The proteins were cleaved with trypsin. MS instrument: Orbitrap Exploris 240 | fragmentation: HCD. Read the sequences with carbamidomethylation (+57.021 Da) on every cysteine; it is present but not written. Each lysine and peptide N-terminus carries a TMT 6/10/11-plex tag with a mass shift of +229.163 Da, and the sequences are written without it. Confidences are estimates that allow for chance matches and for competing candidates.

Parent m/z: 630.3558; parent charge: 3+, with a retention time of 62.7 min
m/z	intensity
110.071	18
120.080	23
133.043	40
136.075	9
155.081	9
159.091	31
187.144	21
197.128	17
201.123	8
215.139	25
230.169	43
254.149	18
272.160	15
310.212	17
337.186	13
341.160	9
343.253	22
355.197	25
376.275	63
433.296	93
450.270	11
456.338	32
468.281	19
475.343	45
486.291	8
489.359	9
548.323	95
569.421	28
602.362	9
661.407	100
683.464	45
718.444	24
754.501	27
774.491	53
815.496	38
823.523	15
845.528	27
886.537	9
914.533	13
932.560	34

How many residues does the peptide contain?
Residues: 12.

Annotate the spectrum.
133.043 [immonium C(cam)], 159.091 [immonium W], 230.169 [cleaved tag], 341.160 [internal PGW], 343.253 [b1], 376.275 [y1], 456.338 [b2], 475.343 [y2], 569.421 [b3], 683.464 [b4], 718.444 [y4], 754.501 [b5], 815.496 [y5], 886.537 [a6], 914.533 [b6]

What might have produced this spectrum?
ILLNACCPGWVK (0.99)

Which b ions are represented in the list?
b1, b2, b3, b4, b5 and b6.